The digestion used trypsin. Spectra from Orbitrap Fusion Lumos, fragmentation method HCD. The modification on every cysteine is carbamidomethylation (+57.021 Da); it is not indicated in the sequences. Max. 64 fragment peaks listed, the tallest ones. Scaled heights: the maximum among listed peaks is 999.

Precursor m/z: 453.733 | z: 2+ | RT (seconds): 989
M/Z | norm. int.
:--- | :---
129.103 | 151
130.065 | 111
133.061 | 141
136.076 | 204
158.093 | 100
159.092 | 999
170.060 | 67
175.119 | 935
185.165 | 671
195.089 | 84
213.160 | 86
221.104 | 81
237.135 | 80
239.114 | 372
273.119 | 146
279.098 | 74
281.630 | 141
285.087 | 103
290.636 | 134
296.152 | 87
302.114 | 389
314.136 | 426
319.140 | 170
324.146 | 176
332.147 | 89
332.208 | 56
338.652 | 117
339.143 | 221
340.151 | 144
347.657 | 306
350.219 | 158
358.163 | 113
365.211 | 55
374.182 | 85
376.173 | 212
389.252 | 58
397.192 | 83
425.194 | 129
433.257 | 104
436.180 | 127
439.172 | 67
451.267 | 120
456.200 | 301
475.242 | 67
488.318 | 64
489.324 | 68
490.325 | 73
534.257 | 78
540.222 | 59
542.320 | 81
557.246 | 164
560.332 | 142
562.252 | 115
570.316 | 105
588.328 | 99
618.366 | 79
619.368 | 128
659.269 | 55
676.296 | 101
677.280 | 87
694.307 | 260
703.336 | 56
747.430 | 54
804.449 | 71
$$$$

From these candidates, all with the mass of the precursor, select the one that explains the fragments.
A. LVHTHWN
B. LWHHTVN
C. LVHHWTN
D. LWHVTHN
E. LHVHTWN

Pick A, LVHTHWN. Matches (b and y ions) = 11 for A, 2 for B, 7 for C, 2 for D and 6 for E.

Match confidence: confident
Ion assignments:
159.092  immonium W
185.165  a2
302.114  y2-17
239.114  int(HT)
347.657  y5^2+
456.200  y3
694.307  y5
339.143  y5-17^2+
376.173  int(HTH)
324.146  int(HW)
319.140  y2
557.246  y4
350.219  b3
560.332  a5
133.061  y1
425.194  int(THW)
451.267  b4
338.652  y5-18^2+
562.252  int(HTHW)
358.163  int(HTH-18)
570.316  b5-18
433.257  b4-18
676.296  y5-18
588.328  b5
677.280  y5-17
296.152  int(HW-28)
213.160  b2
397.192  y6^2+
221.104  int(HT-18)
237.135  int(VH)
475.242  int(VHTH)
439.172  y3-17
540.222  y4-17
332.208  b3-18